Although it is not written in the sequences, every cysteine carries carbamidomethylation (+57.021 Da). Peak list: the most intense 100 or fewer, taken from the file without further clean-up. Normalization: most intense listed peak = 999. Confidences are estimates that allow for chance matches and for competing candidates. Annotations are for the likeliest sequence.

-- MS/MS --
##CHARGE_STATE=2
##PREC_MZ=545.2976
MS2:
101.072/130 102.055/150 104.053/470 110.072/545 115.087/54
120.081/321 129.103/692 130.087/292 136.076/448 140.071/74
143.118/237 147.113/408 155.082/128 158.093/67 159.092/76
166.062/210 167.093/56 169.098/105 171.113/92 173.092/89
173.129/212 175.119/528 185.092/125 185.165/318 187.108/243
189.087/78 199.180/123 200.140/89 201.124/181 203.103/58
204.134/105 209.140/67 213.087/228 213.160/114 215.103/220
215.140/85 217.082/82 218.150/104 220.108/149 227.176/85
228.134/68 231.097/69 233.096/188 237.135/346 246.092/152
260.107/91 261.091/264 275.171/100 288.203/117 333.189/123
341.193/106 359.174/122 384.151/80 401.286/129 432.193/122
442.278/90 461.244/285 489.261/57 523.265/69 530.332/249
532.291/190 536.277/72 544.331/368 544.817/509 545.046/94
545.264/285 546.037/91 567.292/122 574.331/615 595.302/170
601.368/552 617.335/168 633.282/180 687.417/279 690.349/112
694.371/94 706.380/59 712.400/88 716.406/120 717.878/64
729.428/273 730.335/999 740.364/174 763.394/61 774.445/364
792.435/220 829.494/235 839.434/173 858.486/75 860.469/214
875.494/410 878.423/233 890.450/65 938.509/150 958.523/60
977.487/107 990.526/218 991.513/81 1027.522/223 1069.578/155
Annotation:
y1 +R: 175.119
y3 +SA: 333.189
y4 +Q: 461.244
y5 +L: 574.331
y6 +L: 687.417
y7 +S: 774.445
y8 +T: 875.494
y9 +D: 990.526
b2 +VD: 215.103
y1-NH3: 158.093
a2: 187.108
Q immonium: 101.072
Proposed sequence: VDTSLLQSAR (99%)
Mods: none
Molecular formula: C45H80N14O17
Monoisotopic mass: 1088.5826 Da
Bond coverage: 8 of 9
Protein's organism: Trypanosoma brucei
Precursor neutral mass: 1088.581 Da
Order taken from the database: S8-A9

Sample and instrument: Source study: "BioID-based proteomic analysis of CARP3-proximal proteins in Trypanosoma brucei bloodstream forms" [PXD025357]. The material is from Trypanosoma brucei. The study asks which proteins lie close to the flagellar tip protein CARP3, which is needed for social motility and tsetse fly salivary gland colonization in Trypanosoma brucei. Recorded for this sample: material: cells; time: bloodstream form. Digest: trypsin. Note that the instrument was Q Exactive. Fragment peaks have been charge-reduced to 1+ wherever their charge could be determined.